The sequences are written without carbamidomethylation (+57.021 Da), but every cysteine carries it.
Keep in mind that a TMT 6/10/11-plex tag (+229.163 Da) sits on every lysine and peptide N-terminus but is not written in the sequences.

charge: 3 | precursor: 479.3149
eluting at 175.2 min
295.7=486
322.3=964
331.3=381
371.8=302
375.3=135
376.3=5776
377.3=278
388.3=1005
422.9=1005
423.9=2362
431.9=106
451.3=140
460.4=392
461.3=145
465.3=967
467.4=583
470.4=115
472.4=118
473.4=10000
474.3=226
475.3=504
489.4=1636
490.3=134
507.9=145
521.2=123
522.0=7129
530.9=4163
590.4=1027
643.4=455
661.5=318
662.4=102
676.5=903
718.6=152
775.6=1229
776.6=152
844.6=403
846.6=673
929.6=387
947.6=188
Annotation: y4-18^2 at 322.3; y4^2 at 331.3; y1 at 376.3; b1 at 377.3; b6-18^2 at 422.9; prec-18^3 at 473.4; y2 at 475.3; y4-18 at 643.4; y4 at 661.5; b5 at 775.6; b5+i at 776.6; b6-18 at 844.6; y7-17 at 929.6
First choice: FLTAISVVK
Match confidence: 0.98
Modified residues: only the fixed ones; Monoisotopic mass: 1434.9216 Da; Precursor mass error: +0.9 ppm; Explained intensity: 48%; Backbone bonds with an ion: 4 of 8; Source protein: PAX-interacting protein 1 (PAXIP1, Q6ZW49); Organism: Homo sapiens; Observed mass: 1434.923 Da; Order not shown by the fragments: L2-I5, S6-V7

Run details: The sample analysed here came from Homo sapiens. Recorded for this sample: run type: fraction series; strain: Jurkat; material: cells; health: T-cell acute lymphoblastic leukemia cell line; time: 4 hours; tmt channels: vehicle (DMSO) x3, ALV1 1 µM, ALV2 1 µM; fraction: 8. The enzyme used for digestion was trypsin. Fragmentation by CID; spectra measured on Orbitrap Fusion Lumos. Fragment masses are of low resolution, good to about 0.5 m/z.